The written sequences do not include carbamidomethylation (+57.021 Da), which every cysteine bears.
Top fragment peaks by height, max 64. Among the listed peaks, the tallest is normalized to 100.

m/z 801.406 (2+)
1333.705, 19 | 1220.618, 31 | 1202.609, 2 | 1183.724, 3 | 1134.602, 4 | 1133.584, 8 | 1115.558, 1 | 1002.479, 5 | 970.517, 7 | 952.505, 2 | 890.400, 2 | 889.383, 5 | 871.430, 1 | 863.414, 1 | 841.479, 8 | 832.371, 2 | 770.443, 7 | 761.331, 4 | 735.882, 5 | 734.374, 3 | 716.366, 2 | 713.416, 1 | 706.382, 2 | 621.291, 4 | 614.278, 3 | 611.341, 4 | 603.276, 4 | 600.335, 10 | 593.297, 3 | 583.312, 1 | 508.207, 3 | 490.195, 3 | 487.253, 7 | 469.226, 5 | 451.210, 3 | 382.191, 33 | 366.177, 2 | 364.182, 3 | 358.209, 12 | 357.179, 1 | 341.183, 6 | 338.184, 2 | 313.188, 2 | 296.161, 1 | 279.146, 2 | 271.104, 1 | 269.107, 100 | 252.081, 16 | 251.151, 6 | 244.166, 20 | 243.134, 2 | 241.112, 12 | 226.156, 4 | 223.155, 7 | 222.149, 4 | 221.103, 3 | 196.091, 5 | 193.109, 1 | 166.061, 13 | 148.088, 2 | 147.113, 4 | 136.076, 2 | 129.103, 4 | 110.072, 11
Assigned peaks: y1 at 147.113, y2 at 244.166, y3 at 358.209, y4 at 487.253, y5 at 600.335, y6 at 713.416, y7 at 770.443, y8 at 841.479, y9 at 970.517, y10 at 1133.584, y11 at 1220.618, y12 at 1333.705, y13²⁺ at 735.882, b2 at 269.107, b3 at 382.191, b4 at 469.226, b6 at 761.331, b7 at 832.371, b8 at 889.383, b9 at 1002.479, b10 at 1115.558, y1-H2O at 129.103, y2-H2O at 226.156, y3-NH3 at 341.183, y5-NH3 at 583.312, y9-H2O at 952.505, y11-H2O at 1202.609, b3-H2O at 364.182, b4-H2O at 451.210, b5-H2O at 614.278, a2 at 241.112, HI-CO internal at 223.155, LE internal at 243.134, HI internal at 251.151, HIS internal at 338.184, LEN internal at 357.179, Imm-H at 110.072, Imm-Y at 136.076
Shortlist:
1. MHISYEAGILENPK - near certain, 99%
Modifications: none | Molecular formula: C71H112N18O22S | Protein match: Argininosuccinate synthase (ASS1, P00966) | Position in protein: 186-199 | Taxon: Homo sapiens | Precursor neutral mass: 1600.797 Da | Residues the ladder does not order: none

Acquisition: Taxonomy: Homo sapiens. Experimental condition: material: liver tissue; method: LC-MS/MS, Q Exactive HF. Fragmentation technique: HCD.